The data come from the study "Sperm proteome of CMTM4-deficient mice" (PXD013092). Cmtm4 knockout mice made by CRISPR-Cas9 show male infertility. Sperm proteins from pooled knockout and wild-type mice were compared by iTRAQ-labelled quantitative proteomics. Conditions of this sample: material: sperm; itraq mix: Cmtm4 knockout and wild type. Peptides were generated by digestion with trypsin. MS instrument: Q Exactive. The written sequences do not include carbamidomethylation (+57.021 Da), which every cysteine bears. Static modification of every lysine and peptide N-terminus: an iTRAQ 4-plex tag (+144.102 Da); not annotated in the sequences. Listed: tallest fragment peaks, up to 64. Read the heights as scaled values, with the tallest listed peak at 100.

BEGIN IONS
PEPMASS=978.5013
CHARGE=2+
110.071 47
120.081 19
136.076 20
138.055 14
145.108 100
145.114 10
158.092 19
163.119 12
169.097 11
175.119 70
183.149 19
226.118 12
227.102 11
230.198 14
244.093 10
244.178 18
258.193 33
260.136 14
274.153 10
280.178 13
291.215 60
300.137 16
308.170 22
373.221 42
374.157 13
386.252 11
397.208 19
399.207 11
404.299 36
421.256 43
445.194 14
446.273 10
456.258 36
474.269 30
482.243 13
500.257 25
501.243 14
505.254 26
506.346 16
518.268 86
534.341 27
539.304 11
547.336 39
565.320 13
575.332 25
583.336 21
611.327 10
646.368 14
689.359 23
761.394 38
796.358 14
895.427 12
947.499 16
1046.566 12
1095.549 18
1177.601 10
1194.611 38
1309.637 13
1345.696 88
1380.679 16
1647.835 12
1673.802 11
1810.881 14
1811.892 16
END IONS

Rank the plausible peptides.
{"LDTHPAMVTVLEMGAAR": "fairly high"}

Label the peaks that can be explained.
immonium H (110.07), intact tag (145.11), y1-NH3 (158.09), y1 (175.12), a1 (230.20), b1 (258.19), internal-PAM (300.14), b2 (373.22), internal-PAMV (399.21), a3 (446.27), b3-H2O (456.26), b3 (474.27), internal-PAMVT (500.26), y5 (505.25), a4 (583.34), b4 (611.33), y9 (947.50), y10 (1046.57), y11 (1177.60), y13 (1345.70)
Probable second peptide in the scan: YGPIADVSIVYDQQSR/2 at m/z 978.00, with y4 (518.27), b4 (575.33), b5 (646.37), b6 (761.39), y6 (796.36), y7 (895.43), y9 (1095.55), y10 (1194.61), y11 (1309.64), y12 (1380.68), y15 (1647.84)